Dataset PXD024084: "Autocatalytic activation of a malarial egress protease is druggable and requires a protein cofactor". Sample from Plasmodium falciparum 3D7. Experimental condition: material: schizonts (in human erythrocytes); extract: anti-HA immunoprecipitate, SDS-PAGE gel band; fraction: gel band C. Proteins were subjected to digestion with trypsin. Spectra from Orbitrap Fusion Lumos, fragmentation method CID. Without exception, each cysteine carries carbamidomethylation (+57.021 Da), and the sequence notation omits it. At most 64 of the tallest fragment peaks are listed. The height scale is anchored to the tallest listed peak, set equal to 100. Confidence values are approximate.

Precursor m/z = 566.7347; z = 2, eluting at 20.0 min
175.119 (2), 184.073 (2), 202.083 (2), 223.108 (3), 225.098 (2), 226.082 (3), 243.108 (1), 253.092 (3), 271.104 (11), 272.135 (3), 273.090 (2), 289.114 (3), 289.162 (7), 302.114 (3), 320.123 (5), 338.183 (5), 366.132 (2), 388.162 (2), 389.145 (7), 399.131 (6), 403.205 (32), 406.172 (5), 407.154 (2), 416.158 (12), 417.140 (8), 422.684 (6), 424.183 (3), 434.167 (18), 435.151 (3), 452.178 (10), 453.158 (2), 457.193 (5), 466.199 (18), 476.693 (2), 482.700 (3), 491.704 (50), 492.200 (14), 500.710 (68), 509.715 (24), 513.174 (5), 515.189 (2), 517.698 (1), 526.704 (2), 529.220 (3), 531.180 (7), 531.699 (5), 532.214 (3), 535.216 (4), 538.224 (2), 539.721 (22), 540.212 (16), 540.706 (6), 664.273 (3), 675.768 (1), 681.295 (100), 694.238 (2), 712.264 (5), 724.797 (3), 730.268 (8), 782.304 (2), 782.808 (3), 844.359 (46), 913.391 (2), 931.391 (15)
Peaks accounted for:
y1 175.12
y2 289.16
y3 403.21
y5 681.30
y6 844.36
y6++ 422.68
y7 931.39
y7++ 466.20
y8++ 509.72
y9++ 538.22
b3 202.08
b4 289.11
b5 452.18
b7 730.27
y2-NH3 272.14
y5-NH3 664.27
y7-H2O++ 457.19
y8-H2O++ 500.71
y9-H2O++ 529.22
b3-H2O 184.07
b4-H2O 271.10
b5-H2O 434.17
b7-H2O 712.26
a5 424.18
int SYD 366.13
int SSYD 453.16
Peptide call: GGSSYDYNNR
Estimated probability: 99%
Precursor error: -2.9 ppm | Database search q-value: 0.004 | Species: Plasmodium falciparum | Precursor neutral mass: 1131.455 Da | Stretches of unproven order: D6-Y7